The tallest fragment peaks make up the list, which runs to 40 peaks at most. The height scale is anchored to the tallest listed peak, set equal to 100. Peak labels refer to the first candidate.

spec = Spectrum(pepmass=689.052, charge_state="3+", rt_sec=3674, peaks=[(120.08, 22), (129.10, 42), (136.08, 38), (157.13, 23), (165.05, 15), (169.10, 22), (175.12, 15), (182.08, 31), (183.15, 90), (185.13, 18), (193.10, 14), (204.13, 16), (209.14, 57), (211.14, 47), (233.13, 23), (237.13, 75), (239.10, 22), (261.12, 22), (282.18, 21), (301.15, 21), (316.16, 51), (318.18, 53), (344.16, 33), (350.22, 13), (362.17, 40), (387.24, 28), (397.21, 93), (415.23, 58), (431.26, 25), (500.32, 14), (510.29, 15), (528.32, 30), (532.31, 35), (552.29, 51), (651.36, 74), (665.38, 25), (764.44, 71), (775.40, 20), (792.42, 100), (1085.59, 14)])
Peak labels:
ion	m/z
y2+ +GK	204.13
y3+ +N	318.18
y4+ +I	431.26
y5+ +T	532.31
y7+ +PY	792.42
b2+ +HV	237.13
b5+ +PAF	552.29
b6+ +V	651.36
b7+ +L	764.44
y1-H2O+	129.10
y3-NH3+	301.15
y7-NH3+	775.40
a2+	209.14
int. IA-CO	157.13
int. PA	169.10
int. LP-CO	183.15
int. IA	185.13
int. LP	211.14
int. PY-CO	233.13
int. PY	261.12
int. PIA	282.18
int. PAF	316.16
int. PYT-H2O	344.16
int. PYT	362.17
int. PIAD	397.21
int. VPAF	415.23
int. PIADI	510.29
int. PAFVL	528.32
Imm-F	120.08
Imm-Y	136.08
Interpretation: HVPAFVLPIADIPYTINGK (99%)
PTMs: none
Intensity explained: 87%
Bonds covered: 9 of 18
Precursor neutral mass: 2064.134 Da
Order not shown by the fragments: H1-V2, P3-F5, P8-I12, P13-Y14, G18-K19

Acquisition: Digestion: trypsin. Tandem mass spectra were obtained on Q Exactive by means of HCD fragmentation.